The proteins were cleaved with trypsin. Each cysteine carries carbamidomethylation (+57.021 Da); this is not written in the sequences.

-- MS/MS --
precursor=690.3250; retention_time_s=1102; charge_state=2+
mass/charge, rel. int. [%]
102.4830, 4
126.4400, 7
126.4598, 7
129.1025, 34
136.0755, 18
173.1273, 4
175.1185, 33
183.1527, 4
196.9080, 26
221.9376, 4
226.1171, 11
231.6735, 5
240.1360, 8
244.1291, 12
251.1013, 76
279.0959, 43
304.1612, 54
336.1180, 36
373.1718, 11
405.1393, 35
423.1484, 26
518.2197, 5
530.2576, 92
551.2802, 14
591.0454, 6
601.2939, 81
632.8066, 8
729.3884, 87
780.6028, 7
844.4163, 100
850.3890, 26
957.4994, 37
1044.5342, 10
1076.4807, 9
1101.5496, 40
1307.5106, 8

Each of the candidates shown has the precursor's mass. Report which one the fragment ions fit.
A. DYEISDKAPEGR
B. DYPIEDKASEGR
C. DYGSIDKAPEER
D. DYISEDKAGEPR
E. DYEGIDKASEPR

Result: C, DYGSIDKAPEER. Count the b and y ions that match: 5 for A, 5 for B, 16 for C, 5 for D and 5 for E.

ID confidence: 0.99
What each peak is:
136.0755 → immonium Y
175.1185 → y1
244.1291 → DK internal
251.1013 → a2
279.0959 → b2
304.1612 → y2
336.1180 → b3
373.1718 → GSID internal
405.1393 → b4-H2O
423.1484 → b4
518.2197 → b5-H2O
530.2576 → y4
551.2802 → y10++
601.2939 → y5
632.8066 → y11++
729.3884 → y6
844.4163 → y7
850.3890 → b8
957.4994 → y8
1044.5342 → y9
1076.4807 → b10
1101.5496 → y10